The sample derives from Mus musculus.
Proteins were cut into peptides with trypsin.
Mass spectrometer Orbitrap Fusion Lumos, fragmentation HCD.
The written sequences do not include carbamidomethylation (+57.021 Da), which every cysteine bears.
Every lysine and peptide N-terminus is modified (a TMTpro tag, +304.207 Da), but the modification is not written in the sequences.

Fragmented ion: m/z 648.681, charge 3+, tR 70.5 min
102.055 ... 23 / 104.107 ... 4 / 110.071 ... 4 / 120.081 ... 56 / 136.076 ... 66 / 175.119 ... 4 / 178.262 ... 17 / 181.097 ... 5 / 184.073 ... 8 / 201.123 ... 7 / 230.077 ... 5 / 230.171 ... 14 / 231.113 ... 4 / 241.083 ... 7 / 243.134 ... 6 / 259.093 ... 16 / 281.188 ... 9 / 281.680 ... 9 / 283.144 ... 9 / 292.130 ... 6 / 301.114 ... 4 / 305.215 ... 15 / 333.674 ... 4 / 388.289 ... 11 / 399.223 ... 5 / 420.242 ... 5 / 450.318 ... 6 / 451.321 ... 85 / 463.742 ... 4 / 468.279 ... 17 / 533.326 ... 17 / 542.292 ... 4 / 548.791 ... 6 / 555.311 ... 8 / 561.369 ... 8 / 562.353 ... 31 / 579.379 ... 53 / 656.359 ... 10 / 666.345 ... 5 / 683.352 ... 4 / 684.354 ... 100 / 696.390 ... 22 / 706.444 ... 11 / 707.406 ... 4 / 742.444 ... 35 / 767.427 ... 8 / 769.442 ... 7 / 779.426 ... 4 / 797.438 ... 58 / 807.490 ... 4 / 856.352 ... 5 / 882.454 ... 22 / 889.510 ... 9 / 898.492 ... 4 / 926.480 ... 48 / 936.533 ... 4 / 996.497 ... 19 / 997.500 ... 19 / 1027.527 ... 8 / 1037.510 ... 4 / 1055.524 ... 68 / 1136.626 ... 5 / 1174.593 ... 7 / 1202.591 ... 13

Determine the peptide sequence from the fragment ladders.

Precursor at m/z 648.681 and 3+, hence neutral mass 1943.021 Da.

From a start of water plus a proton (19.018), the y ions read from the C-terminal end:
y1 451.321: +432.303 = K(+304.21)
y2 579.379: +128.058 = Q
y3 742.444: +163.065 = Y
y4 889.510: +147.066 = F
From the final y ion to the whole peptide (MH+): 1054.52 = an open gap

b-ion series, N-terminus onward, starting at 1.007 (a proton):
b1 468.279: +467.272 = Y with the terminal +304.21
b2 555.311: +87.032 = S
b3 684.354: +129.043 = E
b4 797.438: +113.084 = L/I
b5 926.480: +129.042 = E
b6 1055.524: +129.044 = E
b7 1202.591: +147.067 = F
From the end of the b ladder to the whole peptide (MH+, less water): 723.43 = an open gap

The matched peptide reads YSEIEEFYQK and has a calculated mass of 1943.017 Da. The masses do not tell L from I, so that choice is not read from the ladders.

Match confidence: 99%
Peak identities: {"y1": 451.321, "y2": 579.379, "y3": 742.444, "y4": 889.510, "b1": 468.279, "b2": 555.311, "b3": 684.354, "b4": 797.438, "b5": 926.480, "b6": 1055.524, "b7": 1202.591, "y2-H2O": 561.369, "y2-NH3": 562.353, "y2-NH3 2+": 281.680, "b3-H2O": 666.345, "b4-H2O": 779.426, "b6-H2O": 1037.510, "a3": 656.359, "a4": 769.442, "a6": 1027.527, "a7": 1174.593, "internal-EE-H2O": 241.083, "internal-EI": 243.134, "internal-EE": 259.093, "internal-YQ": 292.130, "immonium E": 102.055, "immonium F": 120.081, "immonium Y": 136.076, "whole tag": 305.215}